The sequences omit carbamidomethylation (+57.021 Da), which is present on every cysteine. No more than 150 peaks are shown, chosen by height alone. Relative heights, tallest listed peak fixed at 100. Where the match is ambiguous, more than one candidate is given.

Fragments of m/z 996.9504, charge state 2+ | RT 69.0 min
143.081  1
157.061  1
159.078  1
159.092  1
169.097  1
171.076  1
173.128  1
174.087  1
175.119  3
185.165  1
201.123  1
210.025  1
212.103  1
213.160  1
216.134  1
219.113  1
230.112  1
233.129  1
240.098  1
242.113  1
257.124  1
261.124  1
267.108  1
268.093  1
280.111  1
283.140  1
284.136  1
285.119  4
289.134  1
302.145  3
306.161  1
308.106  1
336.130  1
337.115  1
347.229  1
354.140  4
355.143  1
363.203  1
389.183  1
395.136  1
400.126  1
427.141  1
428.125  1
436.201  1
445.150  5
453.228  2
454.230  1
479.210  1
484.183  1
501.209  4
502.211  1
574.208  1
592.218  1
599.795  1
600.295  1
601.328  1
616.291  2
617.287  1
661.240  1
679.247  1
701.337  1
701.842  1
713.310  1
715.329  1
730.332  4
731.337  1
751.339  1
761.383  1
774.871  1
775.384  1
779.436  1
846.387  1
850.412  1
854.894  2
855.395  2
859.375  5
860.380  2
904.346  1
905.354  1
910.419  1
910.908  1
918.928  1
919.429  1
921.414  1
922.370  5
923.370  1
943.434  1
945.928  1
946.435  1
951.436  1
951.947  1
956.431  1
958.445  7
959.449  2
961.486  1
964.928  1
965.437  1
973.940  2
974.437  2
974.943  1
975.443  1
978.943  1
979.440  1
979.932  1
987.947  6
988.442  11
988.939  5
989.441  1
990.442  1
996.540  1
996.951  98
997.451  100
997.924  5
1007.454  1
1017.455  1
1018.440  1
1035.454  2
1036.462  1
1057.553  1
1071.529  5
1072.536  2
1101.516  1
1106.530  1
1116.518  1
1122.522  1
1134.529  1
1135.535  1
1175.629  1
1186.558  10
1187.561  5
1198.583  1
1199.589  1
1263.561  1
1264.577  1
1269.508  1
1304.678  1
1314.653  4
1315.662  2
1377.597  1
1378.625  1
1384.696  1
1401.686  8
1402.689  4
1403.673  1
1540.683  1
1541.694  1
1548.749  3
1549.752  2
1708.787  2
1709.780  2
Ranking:
1. (fo)-QQCFSKDIVENYFMR - leaning
Fragment assignments:
- b1, 157.061
- y1, 175.119
- int. IV-28, 185.165
- int. IV, 213.160
- int. SK, 216.134
- a2, 257.124
- b2-18, 267.108
- b2-17, 268.093
- int. CF-28, 280.111
- b2, 285.119
- y2-17, 289.134
- y2, 306.161
- int. CF, 308.106
- int. FSK, 363.203
- int. CFS, 395.136
- b3-18, 427.141
- b3-17, 428.125
- y3-17, 436.201
- b3, 445.150
- y3, 453.228
- y3 M+1, 454.230
- b4-18, 574.208
- b4, 592.218
- y4, 616.291
- b5-18, 661.240
- b5, 679.247
- y11^2+, 701.337
- y11^2+ M+1, 701.842
- y5-17, 713.310
- y5, 730.332
- y5 M+1, 731.337
- y12^2+, 774.871
- y13-17^2+, 846.387
- y13^2+, 854.894
- y13^2+ M+1, 855.395
- y6, 859.375
- y6 M+1, 860.380
- y14-17^2+, 910.419
- y14^2+, 918.928
- y14^2+ M+1, 919.429
- b7, 922.370
- b7 M+1, 923.370
- y7, 958.445
- y7 M+1, 959.449
- precursor-18^2+, 987.947
- precursor-17^2+, 988.442
- precursor-17^2+ M+1, 988.939
- precursor-17^2+ M+2, 989.441
- precursor^2+, 996.951
- precursor^2+ M+1, 997.451
- a8, 1007.454
- b8-18, 1017.455
- b8-17, 1018.440
- b8, 1035.454
- b8 M+1, 1036.462
- y8, 1071.529
- y8 M+1, 1072.536
- a9, 1106.530
- b9-18, 1116.518
- b9, 1134.529
- b9 M+1, 1135.535
- y9, 1186.558
- y9 M+1, 1187.561
- b10, 1263.561
- y10, 1314.653
- y10 M+1, 1315.662
- b11, 1377.597
- y11, 1401.686
- y11 M+1, 1402.689
- b12, 1540.683
- b12 M+1, 1541.694
- y12, 1548.749
- y12 M+1, 1549.752
- y13, 1708.787
- y13 M+1, 1709.780

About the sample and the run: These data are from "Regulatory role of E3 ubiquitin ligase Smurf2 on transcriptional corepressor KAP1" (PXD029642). Sample origin: Homo sapiens. The digest was prepared with trypsin. Run on Q Exactive, fragmented with HCD.